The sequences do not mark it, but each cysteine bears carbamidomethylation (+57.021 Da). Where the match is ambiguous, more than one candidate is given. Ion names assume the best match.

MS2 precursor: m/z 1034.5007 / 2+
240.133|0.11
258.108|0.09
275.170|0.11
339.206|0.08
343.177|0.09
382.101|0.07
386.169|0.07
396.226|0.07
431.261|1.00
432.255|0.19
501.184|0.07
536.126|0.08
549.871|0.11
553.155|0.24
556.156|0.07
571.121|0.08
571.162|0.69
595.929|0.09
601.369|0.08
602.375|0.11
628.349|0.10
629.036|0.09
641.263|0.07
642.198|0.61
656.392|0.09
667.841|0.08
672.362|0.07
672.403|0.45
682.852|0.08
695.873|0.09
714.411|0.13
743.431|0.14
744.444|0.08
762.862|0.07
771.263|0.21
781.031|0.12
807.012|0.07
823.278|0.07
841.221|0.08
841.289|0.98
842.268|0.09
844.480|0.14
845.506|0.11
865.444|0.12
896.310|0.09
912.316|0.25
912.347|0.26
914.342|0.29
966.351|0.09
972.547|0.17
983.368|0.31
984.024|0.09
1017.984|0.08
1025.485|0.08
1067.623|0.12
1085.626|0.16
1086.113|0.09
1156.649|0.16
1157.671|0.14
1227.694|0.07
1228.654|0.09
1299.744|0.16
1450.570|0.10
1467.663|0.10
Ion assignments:
y2 +QK	275.170
y4 +GV	431.261
y6 +AV	601.369
y7 +A	672.403
y8 +A	743.431
y9 +T	844.480
y10 +Q	972.547
y11 +L	1085.626
y12 +A	1156.649
y13 +A	1227.694
b5	571.162
b6 +A	642.198
b8 +QA	841.289
b9 +A	912.347
b10 +A	983.368
b15	1467.663
y11-H2O	1067.623
b5-H2O	553.155
b8-H2O	823.278
b10-NH3	966.351
precursor-H2O²⁺	1025.485
Possible sequences:
1) (pyro)-QDNDDAQAAALQTAAAVGVQK, probability 99%
Mods: cyclisation to pyroglutamate on the N-terminus | Monoisotopic mass: 2066.9869 Da | Mass error: -0.0 ppm | Explained intensity: 57% | Species: Caulobacter vibrioides | Precursor neutral mass: 2066.987 Da | Order not shown by the fragments: Q1-D5, Q7-A8, A16-V17, G18-V19, Q20-K21

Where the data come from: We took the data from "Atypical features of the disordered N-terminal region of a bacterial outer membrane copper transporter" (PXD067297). Species sampled: Caulobacter vibrioides NA1000. The protease here was trypsin. Mass spectrometer used: timsTOF Pro.